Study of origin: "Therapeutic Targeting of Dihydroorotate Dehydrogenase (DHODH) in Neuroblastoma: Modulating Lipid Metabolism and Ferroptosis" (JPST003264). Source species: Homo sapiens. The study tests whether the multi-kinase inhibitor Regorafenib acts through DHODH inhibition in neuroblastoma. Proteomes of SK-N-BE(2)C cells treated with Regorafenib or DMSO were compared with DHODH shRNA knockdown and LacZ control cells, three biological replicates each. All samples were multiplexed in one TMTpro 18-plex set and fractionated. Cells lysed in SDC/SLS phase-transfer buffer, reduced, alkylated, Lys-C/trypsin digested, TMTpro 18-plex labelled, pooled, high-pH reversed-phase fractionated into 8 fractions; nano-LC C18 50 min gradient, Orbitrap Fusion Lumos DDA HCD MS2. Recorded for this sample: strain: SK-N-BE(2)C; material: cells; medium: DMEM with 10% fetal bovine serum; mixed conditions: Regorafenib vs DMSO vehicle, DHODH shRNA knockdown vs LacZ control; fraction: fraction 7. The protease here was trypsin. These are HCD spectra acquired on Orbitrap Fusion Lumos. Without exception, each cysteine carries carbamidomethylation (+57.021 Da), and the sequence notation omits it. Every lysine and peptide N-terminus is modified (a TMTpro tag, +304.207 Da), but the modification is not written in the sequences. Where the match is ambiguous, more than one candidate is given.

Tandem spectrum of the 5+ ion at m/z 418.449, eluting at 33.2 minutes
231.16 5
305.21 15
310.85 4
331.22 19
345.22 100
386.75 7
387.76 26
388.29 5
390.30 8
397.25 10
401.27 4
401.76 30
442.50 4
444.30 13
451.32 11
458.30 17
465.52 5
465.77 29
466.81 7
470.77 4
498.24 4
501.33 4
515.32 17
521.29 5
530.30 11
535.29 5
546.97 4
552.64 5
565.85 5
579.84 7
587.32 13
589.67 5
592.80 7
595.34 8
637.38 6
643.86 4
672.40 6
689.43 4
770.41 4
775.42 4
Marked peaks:
231.16 → b1++
305.21 → whole tag
310.85 → y5+++
345.22 → b3++
397.25 → y4++
401.76 → b4++
451.32 → y1
458.30 → b5++
465.77 → y5++
515.32 → b6++
521.29 → y6-H2O++
530.30 → y6++
579.84 → b7++
587.32 → y7++
637.38 → y3
643.86 → y8++
672.40 → b3-NH3
689.43 → b3
Candidate: RVEILNEHRGEK (very strong, 99%)
PTMs: only the fixed ones
Calculated monoisotopic mass: 2087.2097 Da
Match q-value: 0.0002
Source protein: Structural maintenance of chromosomes protein 4 (SMC4, Q9NTJ3)
Species: Homo sapiens
Precursor neutral mass: 2087.209 Da
Order taken from the database: V2-E3, G10-E11